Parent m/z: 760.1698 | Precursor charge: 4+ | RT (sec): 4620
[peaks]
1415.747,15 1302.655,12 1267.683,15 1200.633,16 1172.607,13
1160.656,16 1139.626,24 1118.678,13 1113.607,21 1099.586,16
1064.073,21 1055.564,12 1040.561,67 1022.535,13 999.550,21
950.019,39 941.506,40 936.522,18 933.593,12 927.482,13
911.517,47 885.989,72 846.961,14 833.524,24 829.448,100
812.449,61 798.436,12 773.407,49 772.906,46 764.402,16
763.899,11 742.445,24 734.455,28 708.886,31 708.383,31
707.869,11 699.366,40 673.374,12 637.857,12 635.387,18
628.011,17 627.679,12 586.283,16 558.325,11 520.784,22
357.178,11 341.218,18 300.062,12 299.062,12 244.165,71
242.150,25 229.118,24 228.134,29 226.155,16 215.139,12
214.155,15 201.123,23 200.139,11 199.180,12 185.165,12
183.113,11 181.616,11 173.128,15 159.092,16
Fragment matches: 244.165 y2, 558.325 y5, 742.445 y7, 936.522 y8, 1099.586 y9, 1200.633 y10, 708.383 y12²⁺, 772.906 y13²⁺, 829.448 y14²⁺, 885.989 y15²⁺, 950.019 y16²⁺, 999.550 y17²⁺, 1064.073 y18²⁺, 1113.607 y19²⁺, 229.118 b2, 586.283 b5, 699.366 b6, 812.449 b7, 911.517 b8, 1040.561 b9, 520.784 b9²⁺, 1139.626 b10, 1267.683 b11, 226.155 y2-H2O, 763.899 y13-H2O²⁺, 941.506 y16-NH3²⁺, 1055.564 y18-NH3²⁺, 846.961 b15-NH3²⁺, 201.123 a2, 200.139 internal NL-CO, 214.155 internal QL-CO, 228.134 internal NL, 242.150 internal QL, 341.218 internal NLL, 357.178 internal EVQ, 708.886 y12²⁺ iso1, 764.402 y13-H2O²⁺ iso1, 773.407 y13²⁺ iso1
Peptide call: LDDKNLLVEVQLLESKTYH[+57.0215]ALSNLPK
ID confidence: probable, 90%
Next best: none
Elemental formula: C136H225N35O43
Precursor error: +0.2 ppm
Share of listed intensity explained: 76%
Backbone bonds with an ion: 17 of 25
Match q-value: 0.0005
From protein: 26S proteasome non-ATPase regulatory subunit 11 (Rpn6, Q7KLV9)
Position in protein: 160-185
Neutral mass: 3036.650 Da
Order not shown by the fragments: L1-D2, D3-N5, S15-K16, A20-L21, S22-L24, P25-K26

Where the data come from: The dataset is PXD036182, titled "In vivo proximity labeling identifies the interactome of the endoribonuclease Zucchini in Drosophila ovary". This sample is of Drosophila melanogaster origin. Sample conditions: material: ovary; genotype: transgenic Zucchini-TurboID; treatment: bait: Zucchini-TurboID; extract: streptavidin-enriched biotinylated peptides. The digesting enzyme was trypsin. Peptides were fragmented with HCD and the spectra were recorded on Orbitrap Eclipse.